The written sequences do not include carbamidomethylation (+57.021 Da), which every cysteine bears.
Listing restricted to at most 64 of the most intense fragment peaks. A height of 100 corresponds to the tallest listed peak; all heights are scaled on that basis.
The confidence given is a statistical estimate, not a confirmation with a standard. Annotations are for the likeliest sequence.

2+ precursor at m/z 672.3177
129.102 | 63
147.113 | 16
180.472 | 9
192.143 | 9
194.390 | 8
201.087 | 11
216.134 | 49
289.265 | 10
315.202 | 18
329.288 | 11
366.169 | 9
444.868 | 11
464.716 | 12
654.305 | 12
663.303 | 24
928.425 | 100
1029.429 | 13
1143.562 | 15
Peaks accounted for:
147.113 → y1
315.202 → y3
928.425 → y8
464.716 → y8 2+
1143.562 → y10
201.087 → b2
1029.429 → b9
129.102 → y1-H2O
216.134 → SK internal
ID: AESKPEEEEPAK 90%
Calculated monoisotopic mass: 1342.6252 Da
Bonds covered: 4 of 11
Taxon: Homo sapiens

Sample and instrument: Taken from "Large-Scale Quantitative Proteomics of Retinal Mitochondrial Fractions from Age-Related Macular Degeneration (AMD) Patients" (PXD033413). Biological source: Homo sapiens. Experimental condition: material: retinal pigment epithelium, organelle-enriched fraction; clinical group: no AMD (Minnesota Grading System stage 1). Protease used: trypsin. The instrument was Orbitrap Fusion Lumos.